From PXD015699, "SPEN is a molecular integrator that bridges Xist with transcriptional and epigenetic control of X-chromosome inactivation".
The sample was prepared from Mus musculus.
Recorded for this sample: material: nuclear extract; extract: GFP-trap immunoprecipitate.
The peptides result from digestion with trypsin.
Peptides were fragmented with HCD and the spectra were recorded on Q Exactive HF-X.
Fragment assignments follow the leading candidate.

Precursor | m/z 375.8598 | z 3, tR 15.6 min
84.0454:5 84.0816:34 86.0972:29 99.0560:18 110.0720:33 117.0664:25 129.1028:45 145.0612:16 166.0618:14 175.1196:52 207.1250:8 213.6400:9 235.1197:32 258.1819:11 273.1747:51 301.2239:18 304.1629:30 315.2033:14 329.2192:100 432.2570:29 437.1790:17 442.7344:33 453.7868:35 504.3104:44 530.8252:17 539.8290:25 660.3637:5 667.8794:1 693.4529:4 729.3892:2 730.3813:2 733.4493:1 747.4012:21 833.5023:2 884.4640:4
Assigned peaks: 175.12 = y1, 273.17 = y4++, 84.08 = imm(K-NH3), 442.73 = y7++, 110.07 = imm(H), 235.12 = int(PH), 304.16 = y2, 86.10 = imm(L/I), 432.26 = y3, 117.07 = a2, 747.40 = y6, 437.18 = int(PHSD), 145.06 = b2, 207.13 = int(PH-CO), 660.36 = y5, 84.05 = imm(E-H2O), 884.46 = y7, 730.38 = y6-NH3, 729.39 = y6-H2O
Best hit: GSPHSDLKER
Conf.: 0.99
Elemental formula: C46H76N16O17
Theoretical neutral mass: 1124.5574 Da
Bond coverage: 8 of 9
Observed mass: 1124.558 Da
Residues the ladder does not order: G1-S2